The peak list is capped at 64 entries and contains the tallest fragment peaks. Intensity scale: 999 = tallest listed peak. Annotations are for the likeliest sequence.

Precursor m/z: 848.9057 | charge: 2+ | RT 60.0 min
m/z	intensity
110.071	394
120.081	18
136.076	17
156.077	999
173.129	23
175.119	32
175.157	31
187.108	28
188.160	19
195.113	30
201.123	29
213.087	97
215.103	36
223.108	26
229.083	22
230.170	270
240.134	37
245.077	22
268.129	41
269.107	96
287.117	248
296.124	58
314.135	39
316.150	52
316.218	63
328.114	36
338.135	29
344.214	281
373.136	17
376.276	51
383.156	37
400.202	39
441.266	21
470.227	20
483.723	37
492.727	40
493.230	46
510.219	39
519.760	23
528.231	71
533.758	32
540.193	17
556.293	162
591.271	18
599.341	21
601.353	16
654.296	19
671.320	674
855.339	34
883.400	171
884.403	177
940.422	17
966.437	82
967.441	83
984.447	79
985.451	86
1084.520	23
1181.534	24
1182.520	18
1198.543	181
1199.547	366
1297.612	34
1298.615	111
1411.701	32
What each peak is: 156.077 (y1), 287.117 (y2), 400.202 (y3), 344.214 (b1), 441.266 (b2), 556.293 (b3), 671.320 (b4), 883.400 (b6), 984.447 (b7), 1198.543 (b9), 1297.612 (b10), 269.107 (y2-H2O), 654.296 (b4-NH3), 966.437 (b7-H2O), 316.218 (a1), 173.129 (TV-CO internal), 187.108 (VD-CO internal), 201.123 (TV internal), 213.087 (PD internal), 215.103 (VD internal), 296.124 (PDT-H2O internal), 314.135 (PDT internal), 316.150 (DTV internal), 328.114 (PDD internal), 528.231 (PDTVD internal), 540.193 (PDDPD internal), 110.071 (imm H), 230.170 (cleaved tag), 884.403 (b6 13C), 967.441 (b7-H2O 13C), 985.451 (b7 13C)
Candidate: [+229.1629]-NPDDPDTVDVIMH - 99%
PTMs: a TMT 6/10/11-plex tag on the N-terminus | Monoisotopic mass: 1695.7977 Da | Mass error: -0.5 ppm | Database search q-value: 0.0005 | Source protein: Filaggrin-2 (FLG2, Q5D862) | Location: 47-59 | Cleavage: one end was not made by the enzyme | Order not shown by the fragments: P5-D6, V8-D9

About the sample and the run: Species of origin: Homo sapiens. Sample details: strain: HEK293; material: cell lysate; treatment: anti-myc co-immunoprecipitation (PMP22 bait); extract: anti-myc immunoprecipitate; method: TMT 6-plex, MudPIT LC-MS/MS. Cleavage enzyme: trypsin. Fragmentation: HCD.